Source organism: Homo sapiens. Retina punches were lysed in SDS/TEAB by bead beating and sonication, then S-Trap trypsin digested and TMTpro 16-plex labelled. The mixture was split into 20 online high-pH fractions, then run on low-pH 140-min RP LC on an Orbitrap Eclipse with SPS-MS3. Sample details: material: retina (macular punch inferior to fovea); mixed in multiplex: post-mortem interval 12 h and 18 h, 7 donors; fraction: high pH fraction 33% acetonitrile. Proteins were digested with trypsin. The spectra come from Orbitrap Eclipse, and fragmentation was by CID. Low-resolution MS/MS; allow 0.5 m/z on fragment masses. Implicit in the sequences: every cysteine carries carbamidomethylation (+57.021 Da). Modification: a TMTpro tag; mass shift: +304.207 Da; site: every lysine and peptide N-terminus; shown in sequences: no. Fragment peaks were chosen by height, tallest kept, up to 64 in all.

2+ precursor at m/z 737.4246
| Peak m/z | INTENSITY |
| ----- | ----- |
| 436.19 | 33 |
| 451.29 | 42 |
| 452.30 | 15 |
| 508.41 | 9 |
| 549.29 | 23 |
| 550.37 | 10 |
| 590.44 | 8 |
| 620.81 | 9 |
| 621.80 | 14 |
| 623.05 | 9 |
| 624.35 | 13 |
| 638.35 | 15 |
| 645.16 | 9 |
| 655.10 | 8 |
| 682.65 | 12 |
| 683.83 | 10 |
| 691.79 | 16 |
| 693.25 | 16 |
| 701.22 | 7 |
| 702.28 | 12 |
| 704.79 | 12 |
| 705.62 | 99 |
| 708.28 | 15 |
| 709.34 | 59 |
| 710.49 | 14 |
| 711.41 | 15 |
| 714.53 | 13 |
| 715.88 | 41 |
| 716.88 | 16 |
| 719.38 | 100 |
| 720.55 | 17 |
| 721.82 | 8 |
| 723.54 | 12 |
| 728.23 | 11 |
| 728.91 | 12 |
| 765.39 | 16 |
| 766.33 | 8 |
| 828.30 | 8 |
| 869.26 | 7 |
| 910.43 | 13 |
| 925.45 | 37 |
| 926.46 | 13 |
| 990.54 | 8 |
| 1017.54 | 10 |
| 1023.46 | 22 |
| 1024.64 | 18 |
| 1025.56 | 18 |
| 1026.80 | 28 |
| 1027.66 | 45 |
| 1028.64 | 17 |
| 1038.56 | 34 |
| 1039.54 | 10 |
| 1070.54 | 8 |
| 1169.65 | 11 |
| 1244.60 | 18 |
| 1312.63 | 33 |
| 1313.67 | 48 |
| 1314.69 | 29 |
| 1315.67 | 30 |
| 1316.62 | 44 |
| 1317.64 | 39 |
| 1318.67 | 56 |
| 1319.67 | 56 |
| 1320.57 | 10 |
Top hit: MICGSGLK, 99%
PTMs: only the fixed ones
Molecular formula: C51[13C]14H114N12[15N]4O17S2
Precursor error: +0.4 ppm
Explained intensity: 26%
Bond coverage: 6 of 7
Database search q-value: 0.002
Cleavage: one end was not made by the enzyme
Order taken from the database: S5-G6
Identified fragments:
- 709.34: b3+
- 451.29: y1+
- 925.45: y6+
- 1038.56: y7+
- 436.19: b1+
- 549.29: b2+
- 1023.46: b7+
- 1024.64: b7+ M+1
- 765.39: y5+
- 708.28: y4+
- 452.30: y1+ M+1
- 710.49: b3+ M+1
- 926.46: y6+ M+1
- 910.43: b6+
- 1039.54: y7+ M+1
- 550.37: b2+ M+1